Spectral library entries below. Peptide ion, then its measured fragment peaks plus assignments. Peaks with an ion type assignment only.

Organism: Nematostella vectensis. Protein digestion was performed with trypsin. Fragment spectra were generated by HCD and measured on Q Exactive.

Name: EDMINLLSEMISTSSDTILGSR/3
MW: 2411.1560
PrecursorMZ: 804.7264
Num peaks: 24
175.120 13 y1+
217.081 14 a2+
228.134 24 int IN
245.077 33 b2+
262.151 6 y2+
319.174 46 y3+
341.218 12 int INL
348.121 15 a3+
358.105 10 b3-H2O+
376.117 36 b3+
432.257 50 y4+
461.210 12 int LSEM
545.342 11 y5+
586.221 8 b5-NH3+
646.393 49 y6+
698.316 28 b6-H2O+
716.330 12 b6+
761.415 41 y7+
848.449 60 y8+
935.477 71 y9+
1036.514 49 y10+
1045.486 14 b9+
1123.555 100 y11+
1236.634 11 y12+
ID confidence: confident